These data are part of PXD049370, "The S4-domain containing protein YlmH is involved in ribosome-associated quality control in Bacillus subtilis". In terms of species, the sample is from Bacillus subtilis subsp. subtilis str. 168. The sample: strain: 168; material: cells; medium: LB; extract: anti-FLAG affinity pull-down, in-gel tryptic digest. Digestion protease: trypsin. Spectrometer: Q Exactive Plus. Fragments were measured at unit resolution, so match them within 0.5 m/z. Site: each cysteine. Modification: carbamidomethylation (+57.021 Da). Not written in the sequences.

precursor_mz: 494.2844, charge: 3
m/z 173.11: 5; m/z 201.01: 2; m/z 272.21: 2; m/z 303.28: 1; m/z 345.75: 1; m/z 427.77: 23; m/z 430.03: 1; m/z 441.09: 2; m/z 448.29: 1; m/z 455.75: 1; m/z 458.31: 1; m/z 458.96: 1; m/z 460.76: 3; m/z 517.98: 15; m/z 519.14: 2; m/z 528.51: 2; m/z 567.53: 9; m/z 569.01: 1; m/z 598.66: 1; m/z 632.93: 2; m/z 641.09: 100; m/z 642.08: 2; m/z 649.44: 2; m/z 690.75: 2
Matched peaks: 641.09 (y10 2+) | 427.77 (y10 3+) | 517.98 (y8 2+) | 567.53 (y9 2+) | 173.11 (a2) | 460.76 (y11 3+) | 201.01 (b2)
Best candidate: TVFVHQQLQKPR
ID confidence: 0.99
PTMs: none
Molecular formula: C67H109N21O17
Calculated mass: 1479.8310 Da
Precursor mass error: +0.2 ppm
Matched intensity: 86%
Cleavages seen: 4 of 11
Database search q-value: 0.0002
Order not fixed by the main ion series: H5-R12